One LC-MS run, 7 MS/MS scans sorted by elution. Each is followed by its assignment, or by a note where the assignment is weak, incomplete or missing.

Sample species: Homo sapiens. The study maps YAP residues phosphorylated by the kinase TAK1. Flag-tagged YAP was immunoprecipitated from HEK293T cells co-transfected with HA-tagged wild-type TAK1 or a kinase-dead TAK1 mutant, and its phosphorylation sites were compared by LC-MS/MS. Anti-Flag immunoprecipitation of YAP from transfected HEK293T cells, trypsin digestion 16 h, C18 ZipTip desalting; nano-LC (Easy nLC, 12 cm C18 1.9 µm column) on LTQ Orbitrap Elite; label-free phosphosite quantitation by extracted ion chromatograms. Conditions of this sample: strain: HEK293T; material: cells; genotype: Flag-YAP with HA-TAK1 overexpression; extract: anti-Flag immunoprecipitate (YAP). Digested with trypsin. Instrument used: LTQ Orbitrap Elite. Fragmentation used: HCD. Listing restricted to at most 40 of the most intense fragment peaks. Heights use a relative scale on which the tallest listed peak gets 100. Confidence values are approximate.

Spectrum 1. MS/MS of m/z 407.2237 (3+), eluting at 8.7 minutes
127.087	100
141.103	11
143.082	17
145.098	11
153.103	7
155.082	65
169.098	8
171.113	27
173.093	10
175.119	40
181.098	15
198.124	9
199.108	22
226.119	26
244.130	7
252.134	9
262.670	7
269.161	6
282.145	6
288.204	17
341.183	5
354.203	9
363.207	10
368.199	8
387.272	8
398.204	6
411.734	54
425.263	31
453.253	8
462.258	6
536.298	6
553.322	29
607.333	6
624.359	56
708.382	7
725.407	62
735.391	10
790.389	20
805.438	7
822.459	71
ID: GPAATPTAQHLR
Confidence in the match: confident
Runners-up: none
What each peak is:
127.087	100	a2
141.103	11	internal PA-CO
143.082	17	internal AA
145.098	11	internal AT-CO
153.103	7	n/a
155.082	65	b2
169.098	8	internal PA
171.113	27	internal TP-CO
173.093	10	internal AT
175.119	40	y1
181.098	15	internal TP-H2O
198.124	9	a3
199.108	22	internal TP
226.119	26	b3
244.130	7	internal AAT
252.134	9	n/a
262.670	7	n/a
269.161	6	n/a
282.145	6	n/a
288.204	17	y2
341.183	5	internal PAAT
354.203	9	y6-H2O++
363.207	10	y6++
368.199	8	n/a
387.272	8	n/a
398.204	6	b5
411.734	54	y7++
425.263	31	y3
453.253	8	y8-H2O++
462.258	6	y8++
536.298	6	y4-NH3
553.322	29	y4
607.333	6	y5-NH3
624.359	56	y5
708.382	7	y6-NH3
725.407	62	y6
735.391	10	n/a
790.389	20	n/a
805.438	7	y7-NH3
822.459	71	y7

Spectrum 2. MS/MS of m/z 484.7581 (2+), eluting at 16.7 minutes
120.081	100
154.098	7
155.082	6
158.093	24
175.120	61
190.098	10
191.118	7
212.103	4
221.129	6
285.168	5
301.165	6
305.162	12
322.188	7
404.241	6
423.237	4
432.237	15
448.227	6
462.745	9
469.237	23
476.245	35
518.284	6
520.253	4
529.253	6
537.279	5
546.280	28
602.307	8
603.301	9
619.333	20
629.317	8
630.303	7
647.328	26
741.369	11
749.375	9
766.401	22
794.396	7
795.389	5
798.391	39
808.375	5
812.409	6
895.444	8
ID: R[Methyl]GGFNTFR
Confidence in the match: fairly confident
Runners-up: none
What each peak is:
120.081	100	immonium F
154.098	7	n/a
155.082	6	n/a
158.093	24	y1-NH3
175.120	61	y1
190.098	10	n/a
191.118	7	n/a
212.103	4	n/a
221.129	6	n/a
285.168	5	b3
301.165	6	n/a
305.162	12	y2-NH3
322.188	7	y2
404.241	6	a4
423.237	4	y3
432.237	15	b4
448.227	6	n/a
462.745	9	n/a
469.237	23	n/a
476.245	35	precursor-NH3++
518.284	6	a5
520.253	4	y4-NH3
529.253	6	b5-NH3
537.279	5	y4
546.280	28	b5
602.307	8	n/a
603.301	9	n/a
619.333	20	a6
629.317	8	b6-H2O
630.303	7	b6-NH3
647.328	26	b6
741.369	11	y6
749.375	9	n/a
766.401	22	a7
794.396	7	b7
795.389	5	n/a
798.391	39	y7
808.375	5	n/a
812.409	6	n/a
895.444	8	n/a

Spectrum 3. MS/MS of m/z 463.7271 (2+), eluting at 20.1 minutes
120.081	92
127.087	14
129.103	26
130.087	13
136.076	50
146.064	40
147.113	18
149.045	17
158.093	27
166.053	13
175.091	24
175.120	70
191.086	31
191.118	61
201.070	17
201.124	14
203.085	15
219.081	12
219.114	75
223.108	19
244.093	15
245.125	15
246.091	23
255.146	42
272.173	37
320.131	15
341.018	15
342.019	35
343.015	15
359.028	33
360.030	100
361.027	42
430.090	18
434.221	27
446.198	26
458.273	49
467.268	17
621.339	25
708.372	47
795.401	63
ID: MSSYSVPR
Confidence in the match: confident
Runners-up: none
What each peak is:
120.081	92	n/a
127.087	14	n/a
129.103	26	n/a
130.087	13	n/a
136.076	50	immonium Y
146.064	40	n/a
147.113	18	n/a
149.045	17	n/a
158.093	27	y1-NH3
166.053	13	n/a
175.091	24	n/a
175.120	70	y1
191.086	31	a2
191.118	61	n/a
201.070	17	b2-H2O
201.124	14	n/a
203.085	15	n/a
219.081	12	b2
219.114	75	n/a
223.108	19	n/a
244.093	15	n/a
245.125	15	n/a
246.091	23	n/a
255.146	42	y2-NH3
272.173	37	y2
320.131	15	n/a
341.018	15	n/a
342.019	35	n/a
343.015	15	n/a
359.028	33	n/a
360.030	100	n/a
361.027	42	n/a
430.090	18	n/a
434.221	27	n/a
446.198	26	n/a
458.273	49	y4
467.268	17	n/a
621.339	25	y5
708.372	47	y6
795.401	63	y7

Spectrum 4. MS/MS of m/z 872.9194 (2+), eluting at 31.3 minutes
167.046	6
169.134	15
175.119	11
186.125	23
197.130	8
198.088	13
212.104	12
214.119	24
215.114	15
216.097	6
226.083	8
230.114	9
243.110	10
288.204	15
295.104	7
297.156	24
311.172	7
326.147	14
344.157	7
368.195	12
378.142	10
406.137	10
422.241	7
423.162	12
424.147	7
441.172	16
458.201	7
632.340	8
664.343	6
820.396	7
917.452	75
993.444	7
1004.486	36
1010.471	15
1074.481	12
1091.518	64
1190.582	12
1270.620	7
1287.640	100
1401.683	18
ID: GGTQNPVSSPGMSQELR
Confidence in the match: confident
Runners-up: none
What each peak is:
167.046	6	n/a
169.134	15	internal PV-CO
175.119	11	y1
186.125	23	n/a
197.130	8	internal PV
198.088	13	b3-H2O
212.104	12	internal NP
214.119	24	n/a
215.114	15	internal QN-CO
216.097	6	b3
226.083	8	n/a
230.114	9	internal TQ
243.110	10	internal QN
288.204	15	y2
295.104	7	n/a
297.156	24	n/a
311.172	7	internal NPV
326.147	14	b4-H2O
344.157	7	b4
368.195	12	n/a
378.142	10	n/a
406.137	10	n/a
422.241	7	n/a
423.162	12	n/a
424.147	7	n/a
441.172	16	b5-NH3
458.201	7	b5
632.340	8	y5
664.343	6	n/a
820.396	7	y7
917.452	75	y8
993.444	7	n/a
1004.486	36	y9
1010.471	15	n/a
1074.481	12	n/a
1091.518	64	y10
1190.582	12	y11
1270.620	7	y12-NH3
1287.640	100	y12
1401.683	18	y13

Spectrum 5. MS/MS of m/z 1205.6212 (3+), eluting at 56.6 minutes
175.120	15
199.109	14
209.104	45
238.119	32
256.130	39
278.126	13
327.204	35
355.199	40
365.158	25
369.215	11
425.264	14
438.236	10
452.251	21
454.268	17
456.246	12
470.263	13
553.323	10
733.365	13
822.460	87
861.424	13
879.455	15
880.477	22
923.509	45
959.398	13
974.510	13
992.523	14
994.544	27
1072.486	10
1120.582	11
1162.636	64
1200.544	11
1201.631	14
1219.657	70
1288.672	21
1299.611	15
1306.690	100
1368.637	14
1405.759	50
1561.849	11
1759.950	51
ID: AHSS[Phospho]PASLQLGAVSPGTLTPTGVVSGPAATPTAQHLR
Confidence in the match: tentative
Runners-up: AHS[Phospho]SPASLQLGAVSPGTLTPTGVVSGPAATPTAQHLR [doubtful]; AHSSPAS[Phospho]LQLGAVSPGTLTPTGVVSGPAATPTAQHLR [doubtful]
The fragments leave the site open.
What each peak is, taking the likeliest candidate:
175.120	15	y1
199.109	14	internal TP
209.104	45	b2
238.119	32	internal PAS-H2O
256.130	39	internal PAS
278.126	13	b3-H2O
327.204	35	n/a
355.199	40	internal AVSP
365.158	25	b4-H3PO4
369.215	11	internal PASL
425.264	14	y3
438.236	10	internal PAATP
452.251	21	n/a
454.268	17	internal PTGVV
456.246	12	n/a
470.263	13	internal PGTLT
553.323	10	y4
733.365	13	b8-H3PO4
822.460	87	y7
861.424	13	b9-H3PO4
879.455	15	n/a
880.477	22	y18++
923.509	45	y8
959.398	13	b9
974.510	13	b10-H3PO4
992.523	14	n/a
994.544	27	y9
1072.486	10	b10
1120.582	11	n/a
1162.636	64	y11
1200.544	11	b12
1201.631	14	b13-H3PO4
1219.657	70	y12
1288.672	21	b14-H3PO4
1299.611	15	b13
1306.690	100	y13
1368.637	14	b14-H2O
1405.759	50	y14
1561.849	11	y16
1759.950	51	y18

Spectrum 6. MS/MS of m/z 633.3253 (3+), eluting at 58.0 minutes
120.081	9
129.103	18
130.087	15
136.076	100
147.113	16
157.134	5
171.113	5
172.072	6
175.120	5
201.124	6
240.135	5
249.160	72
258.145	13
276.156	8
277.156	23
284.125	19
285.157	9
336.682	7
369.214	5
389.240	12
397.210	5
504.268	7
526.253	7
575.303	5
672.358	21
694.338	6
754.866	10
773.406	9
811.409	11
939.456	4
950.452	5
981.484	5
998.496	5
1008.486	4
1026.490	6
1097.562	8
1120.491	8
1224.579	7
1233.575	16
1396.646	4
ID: LYIGNLNESVTPADLEK with a sodium ion in place of a proton (+21.982 Da) (unlocalised)
Confidence in the match: fairly confident
Runners-up: none
What each peak is:
120.081	9	n/a
129.103	18	y1-H2O
130.087	15	y1-NH3
136.076	100	immonium Y
147.113	16	y1
157.134	5	n/a
171.113	5	internal IG
172.072	6	internal GN
175.120	5	n/a
201.124	6	internal VT
240.135	5	n/a
249.160	72	a2
258.145	13	y2-H2O
276.156	8	y2
277.156	23	b2
284.125	19	internal PAD
285.157	9	internal IGN
336.682	7	y6++
369.214	5	internal VTPA
389.240	12	y3
397.210	5	internal PADL
504.268	7	y4
526.253	7	internal PADLE
575.303	5	y5
672.358	21	y6
694.338	6	n/a
754.866	10	y14++
773.406	9	y7
811.409	11	y15++
939.456	4	b8
950.452	5	n/a
981.484	5	n/a
998.496	5	a9
1008.486	4	b9-H2O
1026.490	6	b9
1097.562	8	n/a
1120.491	8	n/a
1224.579	7	y11
1233.575	16	n/a
1396.646	4	n/a

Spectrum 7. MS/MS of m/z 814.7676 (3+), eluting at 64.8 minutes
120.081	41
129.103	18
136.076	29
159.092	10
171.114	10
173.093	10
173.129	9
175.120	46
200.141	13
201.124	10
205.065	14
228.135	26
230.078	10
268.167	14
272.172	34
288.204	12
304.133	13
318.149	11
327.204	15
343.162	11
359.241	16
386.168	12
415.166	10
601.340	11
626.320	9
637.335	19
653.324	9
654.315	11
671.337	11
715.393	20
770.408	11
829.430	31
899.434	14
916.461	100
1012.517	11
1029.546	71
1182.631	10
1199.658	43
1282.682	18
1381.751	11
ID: ATLNDGVVVQVM[Oxidation]GLLSNNNQALR
Confidence in the match: confident
Runners-up: none
What each peak is:
120.081	41	n/a
129.103	18	n/a
136.076	29	n/a
159.092	10	n/a
171.114	10	internal GL
173.093	10	b2
173.129	9	internal LS-CO
175.120	46	y1
200.141	13	internal LN-CO
201.124	10	internal LS
205.065	14	internal M[Oxidation]G
228.135	26	internal LN
230.078	10	internal ND
268.167	14	b3-H2O
272.172	34	n/a
288.204	12	y2
304.133	13	internal VM[Oxidation]G
318.149	11	internal M[Oxidation]GL
327.204	15	internal VVQ
343.162	11	internal LND
359.241	16	y3
386.168	12	internal NDGV
415.166	10	n/a
601.340	11	y5
626.320	9	n/a
637.335	19	n/a
653.324	9	b7-H2O
654.315	11	b7-NH3
671.337	11	b7
715.393	20	y6
770.408	11	b8
829.430	31	y7
899.434	14	y8-NH3
916.461	100	y8
1012.517	11	y9-NH3
1029.546	71	y9
1182.631	10	y11-NH3
1199.658	43	y11
1282.682	18	y12-CH4SO
1381.751	11	y13-CH4SO